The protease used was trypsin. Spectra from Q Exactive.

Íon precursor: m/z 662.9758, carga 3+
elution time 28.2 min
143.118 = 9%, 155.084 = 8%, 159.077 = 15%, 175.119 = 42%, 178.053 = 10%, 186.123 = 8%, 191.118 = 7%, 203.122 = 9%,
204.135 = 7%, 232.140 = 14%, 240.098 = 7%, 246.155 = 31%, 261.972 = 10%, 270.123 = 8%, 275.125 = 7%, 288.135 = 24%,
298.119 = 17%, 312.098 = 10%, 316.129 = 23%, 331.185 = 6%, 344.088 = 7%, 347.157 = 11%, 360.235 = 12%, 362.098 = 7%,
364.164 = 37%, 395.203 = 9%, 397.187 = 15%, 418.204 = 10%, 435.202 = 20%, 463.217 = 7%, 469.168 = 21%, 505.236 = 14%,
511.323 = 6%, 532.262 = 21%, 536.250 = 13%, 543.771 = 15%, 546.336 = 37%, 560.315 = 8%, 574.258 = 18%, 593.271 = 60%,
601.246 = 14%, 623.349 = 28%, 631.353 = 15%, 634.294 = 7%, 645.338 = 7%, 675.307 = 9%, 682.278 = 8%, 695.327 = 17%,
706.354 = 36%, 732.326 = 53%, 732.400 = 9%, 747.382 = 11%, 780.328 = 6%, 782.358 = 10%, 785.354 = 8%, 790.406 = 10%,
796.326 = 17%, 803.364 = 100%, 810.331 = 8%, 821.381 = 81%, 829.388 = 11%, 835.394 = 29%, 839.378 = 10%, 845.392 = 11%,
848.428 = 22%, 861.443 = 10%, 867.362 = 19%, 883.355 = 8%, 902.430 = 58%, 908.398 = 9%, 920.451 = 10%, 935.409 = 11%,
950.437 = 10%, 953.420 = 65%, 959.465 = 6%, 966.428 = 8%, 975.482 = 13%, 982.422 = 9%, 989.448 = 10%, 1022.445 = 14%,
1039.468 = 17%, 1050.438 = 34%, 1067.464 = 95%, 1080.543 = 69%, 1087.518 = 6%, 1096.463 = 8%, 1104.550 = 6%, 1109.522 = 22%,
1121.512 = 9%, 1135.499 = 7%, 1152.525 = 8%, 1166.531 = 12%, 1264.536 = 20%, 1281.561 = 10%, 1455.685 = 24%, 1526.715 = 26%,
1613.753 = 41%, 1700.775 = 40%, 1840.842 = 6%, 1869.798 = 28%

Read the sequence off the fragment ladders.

In neutral form, the 3+ precursor at m/z 662.9758 has a mass of 1985.906 Da.

The y ladder begins at 19.018 (water plus a proton) and is read from the C-terminus:
y2 204.135: +185.117 = a mass that would fit G + K
y3 364.164: +160.029 = C(+57.02)
y4 435.202: +71.038 = A
y5 536.250: +101.048 = T
y6 593.271: +57.021 = G
y7 706.354: +113.083 = L/I
y8 821.381: +115.027 = D
y9 920.451: +99.070 = V
Last y ion to whole peptide (MH+): 1066.46 = an open gap

In the b series, reading runs from the N-terminus and begins at a proton (1.007):
b2 159.077: +158.070 = a mass that would fit A + S, or G + T
b4 395.203: +236.126 = a mass that would fit H + V
b5 532.262: +137.059 = H
b6 695.327: +163.065 = Y
b7 782.358: +87.031 = S
b8 839.378: +57.020 = G
b9 953.420: +114.042 = N
b10 1067.464: +114.044 = N
b11 1166.531: +99.067 = V
b12 1281.561: +115.030 = D

From these steps alone: [158.070 Da][236.126 Da]HYSGNNVDLGTAC[Carbamidomethyl][185.117 Da]. Each L may be isoleucine.

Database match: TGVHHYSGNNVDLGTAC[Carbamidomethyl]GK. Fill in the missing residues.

TG weighs 158.069, for the gap of 158.070.
VH weighs 236.127, for the gap of 236.126.
GK weighs 185.116, for the gap of 185.117.
Calculated mass 1985.901 Da; observed 1985.906 Da.

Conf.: secure
Identified fragments: b2 = 159.077, y2-H2O = 186.123, y2 = 204.135, HH internal = 275.125, y6-H2O++ = 288.135, y3 = 364.164, b4 = 395.203, y4 = 435.202, b5 = 532.262, y5 = 536.250, y6 = 593.271, b6 = 695.327, y7 = 706.354, b7 = 782.358, y8-H2O = 803.364, y8 = 821.381, b8 = 839.378, y9 = 920.451, b9-H2O = 935.409, b9 = 953.420, a10 = 1039.468, b10-NH3 = 1050.438, b10 = 1067.464, b11 = 1166.531, b12-NH3 = 1264.536, b12 = 1281.561